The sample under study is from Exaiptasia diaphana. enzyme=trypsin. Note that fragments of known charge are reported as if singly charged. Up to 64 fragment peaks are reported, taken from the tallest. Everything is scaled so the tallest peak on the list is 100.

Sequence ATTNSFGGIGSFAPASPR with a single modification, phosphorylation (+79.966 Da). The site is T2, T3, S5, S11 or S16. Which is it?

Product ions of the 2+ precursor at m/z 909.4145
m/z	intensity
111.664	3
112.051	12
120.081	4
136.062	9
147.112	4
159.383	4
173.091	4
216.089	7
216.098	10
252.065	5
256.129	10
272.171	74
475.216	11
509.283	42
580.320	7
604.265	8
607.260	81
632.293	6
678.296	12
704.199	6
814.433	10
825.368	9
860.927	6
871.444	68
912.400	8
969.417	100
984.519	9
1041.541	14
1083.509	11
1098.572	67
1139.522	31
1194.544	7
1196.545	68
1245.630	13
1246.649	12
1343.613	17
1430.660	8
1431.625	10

Modification at S16 explains y5 at 607.260, y6 at 678.296 and y7 at 825.368; modification at S11 does not. The observation of y5 at 607.260, y9 at 969.417 and y12 at 1196.545 is consistent with S16 and inconsistent with S5. Judged by y5 at 607.260, y9 at 969.417 and y12 at 1196.545, the fit is to S16 and not to T3. The peptide is ATTNSFGGIGSFAPAS[+79.9663]PR, with the modification on S16.

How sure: firm
Ion assignments:
- 120.081: imm(F)
- 173.091: b2
- 216.098: internal-TN
- 256.129: b3-H2O
- 272.171: y2
- 475.216: b5
- 509.283: y5-H3PO4
- 580.320: y6-H3PO4
- 604.265: b6-H2O
- 607.260: y5
- 678.296: y6
- 825.368: y7
- 871.444: y9-H3PO4
- 912.400: y8
- 969.417: y9
- 984.519: y10-H3PO4
- 1041.541: y11-H3PO4
- 1098.572: y12-H3PO4
- 1139.522: y11
- 1194.544: b13-NH3
- 1196.545: y12
- 1245.630: y13-H3PO4
- 1246.649: y13-H3PO4 M+1
- 1343.613: y13
- 1430.660: y14